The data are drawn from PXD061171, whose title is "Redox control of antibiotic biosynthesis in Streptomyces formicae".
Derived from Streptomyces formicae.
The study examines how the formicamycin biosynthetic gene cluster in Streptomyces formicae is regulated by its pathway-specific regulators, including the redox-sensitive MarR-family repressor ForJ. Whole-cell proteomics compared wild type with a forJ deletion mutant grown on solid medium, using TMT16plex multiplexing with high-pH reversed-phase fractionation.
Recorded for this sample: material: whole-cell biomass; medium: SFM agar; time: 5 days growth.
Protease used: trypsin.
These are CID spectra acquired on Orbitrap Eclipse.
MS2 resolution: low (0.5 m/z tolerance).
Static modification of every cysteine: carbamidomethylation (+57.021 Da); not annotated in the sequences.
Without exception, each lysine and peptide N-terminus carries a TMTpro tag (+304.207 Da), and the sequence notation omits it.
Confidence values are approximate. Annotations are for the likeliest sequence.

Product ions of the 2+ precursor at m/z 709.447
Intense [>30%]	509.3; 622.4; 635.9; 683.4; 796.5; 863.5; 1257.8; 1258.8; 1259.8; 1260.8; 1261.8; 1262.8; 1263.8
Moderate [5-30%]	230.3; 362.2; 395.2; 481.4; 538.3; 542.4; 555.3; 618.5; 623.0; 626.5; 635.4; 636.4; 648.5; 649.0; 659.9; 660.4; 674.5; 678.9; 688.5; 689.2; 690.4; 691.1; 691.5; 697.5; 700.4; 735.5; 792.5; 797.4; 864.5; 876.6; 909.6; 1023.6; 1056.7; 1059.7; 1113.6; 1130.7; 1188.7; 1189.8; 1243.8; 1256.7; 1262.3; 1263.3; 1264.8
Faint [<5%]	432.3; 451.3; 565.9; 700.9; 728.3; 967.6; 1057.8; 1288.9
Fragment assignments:
555.3: y5
626.5: y6 +A
683.4: y7 +G
796.5: y8 +L
909.6: y9 +I
1056.7: y10 +F
362.2: b1 +G
509.3: b2 +F
622.4: b3 +I
735.5: b4 +L
792.5: b5 +G
863.5: b6 +A
1059.7: b8 +PV
1130.7: b9 +A
1243.8: b10 +L
538.3: y5-NH3
481.4: a2
700.4: prec-H2O++
797.4: y8 isotope
864.5: b6 isotope
1057.8: y10 isotope
Sequence: GFILGAPVALR (high, 99%)
PTMs: only the fixed ones; Formula: C61[13C]7H113N15[15N]2O15; Calculated mass: 1416.8778 Da; Matched intensity: 34%; Cleavages seen: 9 of 10; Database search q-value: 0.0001; Source protein: Adenine phosphoribosyltransferase (apt, A0A291Q492); Measured neutral mass: 1416.879 Da; Residues the ladder does not order: P7-V8